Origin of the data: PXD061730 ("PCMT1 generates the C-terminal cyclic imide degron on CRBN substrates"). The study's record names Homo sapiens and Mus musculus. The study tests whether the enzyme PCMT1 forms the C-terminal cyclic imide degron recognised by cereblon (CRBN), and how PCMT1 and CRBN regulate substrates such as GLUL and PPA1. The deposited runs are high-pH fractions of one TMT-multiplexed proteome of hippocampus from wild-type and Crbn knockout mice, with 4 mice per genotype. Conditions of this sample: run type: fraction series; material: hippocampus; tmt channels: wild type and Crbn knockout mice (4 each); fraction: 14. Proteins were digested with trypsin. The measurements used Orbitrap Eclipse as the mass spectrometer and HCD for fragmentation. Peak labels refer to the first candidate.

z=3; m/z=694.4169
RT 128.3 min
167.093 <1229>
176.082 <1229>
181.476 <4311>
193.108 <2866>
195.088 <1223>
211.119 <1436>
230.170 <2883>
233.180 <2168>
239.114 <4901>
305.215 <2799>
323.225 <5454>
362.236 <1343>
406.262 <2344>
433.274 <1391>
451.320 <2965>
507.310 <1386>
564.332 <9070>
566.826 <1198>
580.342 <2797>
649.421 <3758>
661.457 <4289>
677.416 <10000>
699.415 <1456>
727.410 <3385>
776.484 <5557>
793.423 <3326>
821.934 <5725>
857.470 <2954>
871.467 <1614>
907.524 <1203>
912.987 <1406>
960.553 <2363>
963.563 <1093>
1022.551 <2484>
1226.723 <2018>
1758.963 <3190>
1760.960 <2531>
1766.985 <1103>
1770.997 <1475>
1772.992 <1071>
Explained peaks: {"intact tag": 305.215, "y1": 451.320, "b7 2+": 566.826}
Candidates, best first:
  [TMTpro]-LGW[Trp->Kynurenin]VRPDLGQLSK[TMTpro] - 30%
  something else - 70%